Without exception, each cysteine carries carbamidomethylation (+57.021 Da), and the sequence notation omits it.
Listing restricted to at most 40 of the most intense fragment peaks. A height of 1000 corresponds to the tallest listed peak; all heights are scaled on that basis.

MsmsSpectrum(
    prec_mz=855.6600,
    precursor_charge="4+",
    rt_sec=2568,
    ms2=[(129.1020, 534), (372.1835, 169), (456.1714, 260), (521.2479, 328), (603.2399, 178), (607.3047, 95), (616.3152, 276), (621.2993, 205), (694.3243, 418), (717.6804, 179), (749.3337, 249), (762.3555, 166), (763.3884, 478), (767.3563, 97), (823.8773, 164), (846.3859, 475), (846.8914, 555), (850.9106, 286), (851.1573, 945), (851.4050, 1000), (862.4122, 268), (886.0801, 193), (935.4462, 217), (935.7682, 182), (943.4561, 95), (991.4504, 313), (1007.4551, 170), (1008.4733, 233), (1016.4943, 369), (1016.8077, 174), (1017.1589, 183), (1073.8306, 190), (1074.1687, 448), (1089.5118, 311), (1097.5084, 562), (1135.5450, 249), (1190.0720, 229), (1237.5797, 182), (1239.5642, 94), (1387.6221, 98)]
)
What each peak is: 616.3152 is y5 | 763.3884 is y6 +F | 1007.4551 is y8 +ED | 1135.5450 is y9 +K | 1387.6221 is y11 +HD | 694.3243 is y11²⁺ | 943.4561 is y15²⁺ | 1089.5118 is y17²⁺ +YE | 1073.8306 is y26³⁺ | 1097.5084 is y27³⁺ +A | 372.1835 is b4 | 521.2479 is b9²⁺ | 621.2993 is b11²⁺ +SI | 767.3563 is b13²⁺ +YE | 1016.4943 is b17²⁺ | 886.0801 is b22³⁺ | 850.9106 is p-H2O⁴⁺ | 851.1573 is p-NH3⁴⁺ | 851.4050 is p-NH3⁴⁺ M+1 | 1074.1687 is y26³⁺ M+1
Likeliest peptide: KAGDFHRNDSIYEELQKHDKEDFPASWR as its M+1 isotope, probability 90%
Modified residues: none; Formula: C151H220N44O48; Matched intensity: 58%; Backbone bonds with an ion: 11 of 27; Species: Homo sapiens

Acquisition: The material is from Homo sapiens. Enzymatic digestion was performed using trypsin. Fragmented by HCD.